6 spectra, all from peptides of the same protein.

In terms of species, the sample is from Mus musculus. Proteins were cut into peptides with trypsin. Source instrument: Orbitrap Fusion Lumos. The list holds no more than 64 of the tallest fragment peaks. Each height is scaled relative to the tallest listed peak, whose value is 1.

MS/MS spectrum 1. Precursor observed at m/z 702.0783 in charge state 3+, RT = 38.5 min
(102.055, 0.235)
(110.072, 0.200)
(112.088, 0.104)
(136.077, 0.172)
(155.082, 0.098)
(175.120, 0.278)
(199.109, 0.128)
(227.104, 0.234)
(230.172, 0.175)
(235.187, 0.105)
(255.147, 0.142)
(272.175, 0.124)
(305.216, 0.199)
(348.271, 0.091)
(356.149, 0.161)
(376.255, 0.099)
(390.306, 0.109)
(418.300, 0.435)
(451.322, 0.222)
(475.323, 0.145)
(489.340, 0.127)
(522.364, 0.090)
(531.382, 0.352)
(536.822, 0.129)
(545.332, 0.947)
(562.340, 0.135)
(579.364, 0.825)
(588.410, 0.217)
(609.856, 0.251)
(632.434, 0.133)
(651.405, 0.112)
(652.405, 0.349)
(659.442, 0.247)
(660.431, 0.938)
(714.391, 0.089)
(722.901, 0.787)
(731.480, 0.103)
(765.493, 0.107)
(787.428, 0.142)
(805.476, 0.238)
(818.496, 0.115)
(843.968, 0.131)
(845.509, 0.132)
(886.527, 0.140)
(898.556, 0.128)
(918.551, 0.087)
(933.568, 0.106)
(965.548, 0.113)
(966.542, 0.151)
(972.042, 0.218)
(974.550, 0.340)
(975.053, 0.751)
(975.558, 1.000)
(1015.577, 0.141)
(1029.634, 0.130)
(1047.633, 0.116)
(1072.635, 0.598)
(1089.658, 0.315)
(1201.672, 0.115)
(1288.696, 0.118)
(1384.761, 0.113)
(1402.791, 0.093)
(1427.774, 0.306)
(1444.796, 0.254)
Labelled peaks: 102.055 is Imm-E | 112.088 is Imm-R-NH3 | 155.082 is int(PG) | 175.120 is y1 | 199.109 is int(EP-CO) | 227.104 is int(EP) | 255.147 is y2-NH3 | 272.175 is y2 | 305.216 is tag ion | 356.149 is int(EPE) | 390.306 is a1 | 418.300 is b1 | 531.382 is b2 | 536.822 is y10-NH3^2 | 545.332 is y10^2 | 562.340 is y5-NH3 | 579.364 is y5 | 609.856 is y11^2 | 632.434 is a3 | 660.431 is b3 | 714.391 is y13-NH3^2 | 722.901 is y13^2 | 787.428 is y14^2 | 805.476 is y7-NH3 | 843.968 is y15^2 | 886.527 is b5 | 918.551 is y8-NH3 | 965.548 is b15^2 | 1015.577 is b6 | 1072.635 is y10-NH3 | 1089.658 is y10 | 1201.672 is y11-NH3 | 1427.774 is y13-NH3 | 1444.796 is y13
Peptide: (tmtpro)-LLEPEEPGLSRPPLPR
Certainty: 99%
Alternative assignments: -

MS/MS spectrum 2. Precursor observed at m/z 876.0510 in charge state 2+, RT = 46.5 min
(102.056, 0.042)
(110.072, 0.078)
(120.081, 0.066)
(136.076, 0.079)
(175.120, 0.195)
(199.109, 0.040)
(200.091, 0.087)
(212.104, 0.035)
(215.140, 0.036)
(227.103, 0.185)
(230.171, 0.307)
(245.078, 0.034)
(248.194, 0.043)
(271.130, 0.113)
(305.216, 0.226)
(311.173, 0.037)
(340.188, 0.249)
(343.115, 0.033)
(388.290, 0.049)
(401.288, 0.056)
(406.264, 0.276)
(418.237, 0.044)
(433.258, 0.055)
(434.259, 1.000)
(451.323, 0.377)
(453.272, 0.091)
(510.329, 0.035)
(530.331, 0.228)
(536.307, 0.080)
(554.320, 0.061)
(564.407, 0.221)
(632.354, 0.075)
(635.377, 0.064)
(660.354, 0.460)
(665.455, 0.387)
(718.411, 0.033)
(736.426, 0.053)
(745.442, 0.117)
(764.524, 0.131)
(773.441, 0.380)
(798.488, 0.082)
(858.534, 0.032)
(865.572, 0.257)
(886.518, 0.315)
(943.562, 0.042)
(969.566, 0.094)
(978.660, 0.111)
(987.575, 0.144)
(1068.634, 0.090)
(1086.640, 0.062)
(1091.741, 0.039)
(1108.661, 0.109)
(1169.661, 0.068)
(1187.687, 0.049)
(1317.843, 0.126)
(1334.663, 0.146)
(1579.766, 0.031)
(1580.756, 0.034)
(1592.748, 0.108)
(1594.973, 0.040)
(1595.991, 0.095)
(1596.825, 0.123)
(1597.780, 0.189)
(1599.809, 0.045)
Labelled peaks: 102.056 is Imm-E | 199.109 is int(PE-CO) | 215.140 is int(IT) | 227.103 is int(PE) | 305.216 is tag ion | 340.188 is int(PEI) | 406.264 is a1 | 434.259 is b1 | 451.323 is y1 | 453.272 is int(PEII) | 554.320 is int(PEIIT) | 564.407 is y2 | 632.354 is a3 | 660.354 is b3 | 665.455 is y3 | 745.442 is a4 | 764.524 is y4 | 773.441 is b4 | 858.534 is a5 | 865.572 is y5 | 886.518 is b5 | 969.566 is b6-H2O | 978.660 is y6 | 987.575 is b6 | 1068.634 is b7-H2O | 1086.640 is b7 | 1091.741 is y7 | 1187.687 is b8 | 1317.843 is y9
Peptide: (tmtpro)-EPEIITVTLK(tmtpro)
Certainty: 99%
Alternative assignments: -

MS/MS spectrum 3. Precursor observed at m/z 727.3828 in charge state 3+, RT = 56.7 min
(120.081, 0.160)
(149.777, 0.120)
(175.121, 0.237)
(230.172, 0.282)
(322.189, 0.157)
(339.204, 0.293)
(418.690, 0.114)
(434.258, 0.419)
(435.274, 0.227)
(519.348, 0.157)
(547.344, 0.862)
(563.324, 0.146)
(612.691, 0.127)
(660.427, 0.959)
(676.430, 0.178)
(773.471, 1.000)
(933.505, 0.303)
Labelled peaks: 120.081 is Imm-F | 175.121 is y1 | 322.189 is y2 | 339.204 is int(PLQ) | 434.258 is b1 | 435.274 is y3 | 519.348 is a2 | 547.344 is b2 | 563.324 is y4 | 660.427 is b3 | 773.471 is y6 | 933.505 is y7
Peptide: (tmtpro)-EIILDDDEC(cam)PLQIFR
Certainty: 99%
Alternative assignments: -

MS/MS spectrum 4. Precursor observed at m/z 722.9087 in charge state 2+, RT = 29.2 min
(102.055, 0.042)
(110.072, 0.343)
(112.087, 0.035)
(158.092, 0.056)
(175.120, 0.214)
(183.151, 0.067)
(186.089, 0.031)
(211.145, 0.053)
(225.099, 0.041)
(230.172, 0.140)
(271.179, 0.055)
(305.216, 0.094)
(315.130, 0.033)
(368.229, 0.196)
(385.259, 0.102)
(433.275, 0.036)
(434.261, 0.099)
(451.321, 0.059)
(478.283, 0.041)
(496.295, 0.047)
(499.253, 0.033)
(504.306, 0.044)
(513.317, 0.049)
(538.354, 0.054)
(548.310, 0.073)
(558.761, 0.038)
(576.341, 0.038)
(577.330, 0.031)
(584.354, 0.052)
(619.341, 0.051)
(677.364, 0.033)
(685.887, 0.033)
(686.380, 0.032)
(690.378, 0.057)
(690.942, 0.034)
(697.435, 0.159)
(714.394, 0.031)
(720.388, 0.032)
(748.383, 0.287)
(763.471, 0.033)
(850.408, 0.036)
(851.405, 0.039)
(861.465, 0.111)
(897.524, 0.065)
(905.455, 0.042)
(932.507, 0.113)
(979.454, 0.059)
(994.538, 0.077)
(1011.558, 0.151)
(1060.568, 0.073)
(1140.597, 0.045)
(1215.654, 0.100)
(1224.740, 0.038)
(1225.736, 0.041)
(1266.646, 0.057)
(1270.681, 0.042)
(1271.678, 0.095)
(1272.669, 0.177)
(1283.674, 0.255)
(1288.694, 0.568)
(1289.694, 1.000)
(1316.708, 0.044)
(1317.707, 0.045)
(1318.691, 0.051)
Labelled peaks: 102.055 is Imm-E | 112.087 is Imm-R-NH3 | 158.092 is y1-NH3 | 175.120 is y1 | 271.179 is y2-NH3 | 305.216 is tag ion | 315.130 is int(NAE) | 368.229 is y3-NH3 | 385.259 is y3 | 434.261 is b1 | 496.295 is y4-NH3 | 513.317 is y4 | 548.310 is b2 | 584.354 is y5 | 619.341 is b3 | 697.435 is y6 | 714.394 is precursor-NH3^2 | 720.388 is a4 | 748.383 is b4 | 861.465 is b5 | 897.524 is y8 | 932.507 is b6 | 994.538 is y9-NH3 | 1011.558 is y9 | 1060.568 is b7 | 1140.597 is b8-NH3 | 1270.681 is b9
Peptide: (tmtpro)-ENAELAQPLR
Certainty: 99%
Alternative assignments: -

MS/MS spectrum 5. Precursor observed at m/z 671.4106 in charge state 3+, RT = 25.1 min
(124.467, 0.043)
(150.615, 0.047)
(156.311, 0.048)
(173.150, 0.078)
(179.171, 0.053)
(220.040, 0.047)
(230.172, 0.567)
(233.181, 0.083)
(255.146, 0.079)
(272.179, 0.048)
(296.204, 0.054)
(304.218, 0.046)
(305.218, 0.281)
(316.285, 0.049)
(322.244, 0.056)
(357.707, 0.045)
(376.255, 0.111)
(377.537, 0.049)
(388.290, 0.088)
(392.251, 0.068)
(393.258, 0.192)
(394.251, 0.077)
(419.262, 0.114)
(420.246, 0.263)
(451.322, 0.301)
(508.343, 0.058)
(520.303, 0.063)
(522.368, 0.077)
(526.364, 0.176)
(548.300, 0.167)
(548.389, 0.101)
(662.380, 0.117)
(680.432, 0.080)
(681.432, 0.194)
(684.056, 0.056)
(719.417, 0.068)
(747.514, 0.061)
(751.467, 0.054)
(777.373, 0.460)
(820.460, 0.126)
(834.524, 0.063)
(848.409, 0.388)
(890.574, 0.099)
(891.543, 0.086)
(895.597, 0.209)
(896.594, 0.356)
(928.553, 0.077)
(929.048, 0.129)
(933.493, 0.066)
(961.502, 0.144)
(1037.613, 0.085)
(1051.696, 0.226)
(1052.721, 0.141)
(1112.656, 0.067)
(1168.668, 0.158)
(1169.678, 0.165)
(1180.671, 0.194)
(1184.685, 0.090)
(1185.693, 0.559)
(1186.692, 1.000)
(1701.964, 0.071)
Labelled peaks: 305.218 is tag ion | 419.262 is b1 | 451.322 is y1 | 520.303 is a2 | 526.364 is y4^2 | 548.300 is b2 | 777.373 is b4 | 848.409 is b5 | 933.493 is a6 | 961.502 is b6 | 1051.696 is y4
Peptide: (tmtpro)-NENDAIPAK(tmtpro)K(tmtpro)
Certainty: 90%
Alternative assignments: -

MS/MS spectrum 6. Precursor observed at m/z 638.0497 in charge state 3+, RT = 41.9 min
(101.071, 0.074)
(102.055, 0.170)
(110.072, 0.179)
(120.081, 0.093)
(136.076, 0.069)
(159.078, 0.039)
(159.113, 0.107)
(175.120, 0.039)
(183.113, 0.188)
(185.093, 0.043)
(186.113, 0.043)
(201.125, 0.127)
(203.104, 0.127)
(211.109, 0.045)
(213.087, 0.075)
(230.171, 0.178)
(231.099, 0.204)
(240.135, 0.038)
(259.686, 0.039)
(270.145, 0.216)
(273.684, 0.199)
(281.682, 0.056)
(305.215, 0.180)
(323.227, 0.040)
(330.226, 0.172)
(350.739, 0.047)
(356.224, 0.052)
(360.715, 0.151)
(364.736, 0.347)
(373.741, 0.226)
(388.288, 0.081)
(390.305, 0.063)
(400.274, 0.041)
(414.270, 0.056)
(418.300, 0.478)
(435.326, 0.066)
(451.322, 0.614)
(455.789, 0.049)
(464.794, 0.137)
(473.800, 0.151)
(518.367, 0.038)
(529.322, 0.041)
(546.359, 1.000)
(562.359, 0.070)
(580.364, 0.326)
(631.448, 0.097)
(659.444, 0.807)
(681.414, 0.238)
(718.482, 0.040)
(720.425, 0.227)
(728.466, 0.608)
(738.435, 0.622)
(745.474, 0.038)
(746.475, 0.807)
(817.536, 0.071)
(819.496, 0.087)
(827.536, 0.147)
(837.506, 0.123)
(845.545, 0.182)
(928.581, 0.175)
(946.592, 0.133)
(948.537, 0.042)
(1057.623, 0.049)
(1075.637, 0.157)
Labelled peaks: 101.071 is Imm-Q | 102.055 is Imm-E | 159.078 is int(GT) | 183.113 is int(LS-H2O) | 201.125 is int(LS) | 203.104 is int(TE-CO) | 213.087 is int(TE-H2O) | 231.099 is int(TE) | 281.682 is y2-H2O^2 | 305.215 is tag ion | 360.715 is y4-H2O^2 | 390.305 is a1 | 418.300 is b1 | 451.322 is y1 | 518.367 is a2 | 546.359 is b2 | 562.359 is y2-H2O | 580.364 is y2 | 631.448 is a3 | 659.444 is b3 | 681.414 is y3 | 718.482 is a4 | 720.425 is y4-H2O | 728.466 is b4-H2O | 738.435 is y4 | 746.475 is b4 | 819.496 is y5-H2O | 827.536 is b5-H2O | 837.506 is y5 | 845.545 is b5 | 928.581 is b6-H2O | 946.592 is b6 | 948.537 is y6-H2O | 1057.623 is b7-H2O | 1075.637 is b7
Peptide: (tmtpro)-LQLSVTEVGTEK(tmtpro)
Certainty: 99%
Alternative assignments: -

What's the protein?
Afadin (Afdn, Q9QZQ1).